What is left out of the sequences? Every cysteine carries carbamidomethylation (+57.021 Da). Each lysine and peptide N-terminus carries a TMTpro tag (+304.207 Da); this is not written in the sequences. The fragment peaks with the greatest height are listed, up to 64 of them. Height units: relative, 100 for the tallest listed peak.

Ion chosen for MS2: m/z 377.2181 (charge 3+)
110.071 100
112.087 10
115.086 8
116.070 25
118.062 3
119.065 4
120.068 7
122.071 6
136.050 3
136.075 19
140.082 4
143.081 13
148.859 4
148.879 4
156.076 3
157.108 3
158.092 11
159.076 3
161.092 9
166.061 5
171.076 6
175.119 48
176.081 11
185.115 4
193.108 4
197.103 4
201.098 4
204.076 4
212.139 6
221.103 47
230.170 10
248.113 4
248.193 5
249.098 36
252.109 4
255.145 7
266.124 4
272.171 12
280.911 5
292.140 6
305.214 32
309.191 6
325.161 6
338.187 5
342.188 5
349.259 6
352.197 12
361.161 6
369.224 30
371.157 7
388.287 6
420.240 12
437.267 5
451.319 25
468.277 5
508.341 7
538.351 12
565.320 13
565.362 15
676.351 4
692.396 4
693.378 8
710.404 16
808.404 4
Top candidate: DQGRPPR
Match confidence: 0.85
Precursor mass error: +0.0 ppm; Backbone bonds with an ion: 4 of 6; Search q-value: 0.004; Protein match: Protocadherin Fat 4 (Fat4, Q2PZL6); Organism: Mus musculus; Observed mass: 1128.632 Da; Order not shown by the fragments: Q2-R4
Peak assignments:
m/z 112.087: R-17 immonium
m/z 157.108: y1-18
m/z 158.092: y1-17
m/z 175.119: y1
m/z 185.115: y3^2+
m/z 255.145: y2-17
m/z 272.171: y2
m/z 305.214: whole tag
m/z 342.188: internal QGR
m/z 352.197: y3-17
m/z 369.224: y3
m/z 420.240: b1
m/z 565.320: y5-17
m/z 693.378: y6-17
m/z 710.404: y6

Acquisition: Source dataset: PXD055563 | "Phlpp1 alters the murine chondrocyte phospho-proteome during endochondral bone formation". Origin (species): Mus musculus. Sample details: material: chondrocytes; extract: total protein (unenriched); fraction: 02. Enzymatic digestion was performed using trypsin. Mass spectrometer: Orbitrap Fusion Lumos.